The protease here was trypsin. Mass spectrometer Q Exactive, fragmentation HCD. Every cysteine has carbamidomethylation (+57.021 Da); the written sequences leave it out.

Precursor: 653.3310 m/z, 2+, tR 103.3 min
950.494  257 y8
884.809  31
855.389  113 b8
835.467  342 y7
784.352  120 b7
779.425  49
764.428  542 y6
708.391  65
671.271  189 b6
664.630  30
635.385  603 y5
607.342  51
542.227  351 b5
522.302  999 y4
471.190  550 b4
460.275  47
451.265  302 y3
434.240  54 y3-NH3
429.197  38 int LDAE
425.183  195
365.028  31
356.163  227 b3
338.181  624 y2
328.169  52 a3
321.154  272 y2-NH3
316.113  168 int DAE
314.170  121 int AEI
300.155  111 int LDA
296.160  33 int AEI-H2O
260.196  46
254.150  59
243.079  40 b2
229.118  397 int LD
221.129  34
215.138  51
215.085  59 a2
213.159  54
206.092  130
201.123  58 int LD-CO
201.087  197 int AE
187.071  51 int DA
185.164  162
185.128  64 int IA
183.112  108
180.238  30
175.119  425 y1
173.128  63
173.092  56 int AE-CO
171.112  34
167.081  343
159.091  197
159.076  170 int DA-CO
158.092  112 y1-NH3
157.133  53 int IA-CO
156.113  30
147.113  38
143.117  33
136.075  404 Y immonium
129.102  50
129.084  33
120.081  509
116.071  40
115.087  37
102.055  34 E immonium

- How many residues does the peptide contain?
  11 residues in total.

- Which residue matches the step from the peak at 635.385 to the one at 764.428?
  Gap: 129.043 | Match: glutamate (E) | Residue mass: 129.043

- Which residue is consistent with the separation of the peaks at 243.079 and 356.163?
  It works out to 113.084, which fits leucine or isoleucine (L/I) (residue mass 113.084).

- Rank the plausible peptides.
  * [Gln->pyro-Glu]-QMLDAEIAIYR | very high

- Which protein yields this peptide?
  BMA-IFB-1, isoform b (bma-ifb-1, A0A0J9XVJ6), residues 415 to 425.

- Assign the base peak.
  The identity of the m/z 522.302 peak is y4: the last 4 residues (AIYR), charge 1+.

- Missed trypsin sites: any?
  Zero.

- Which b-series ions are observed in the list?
  b2, b3, b4, b5, b6, b7 and b8.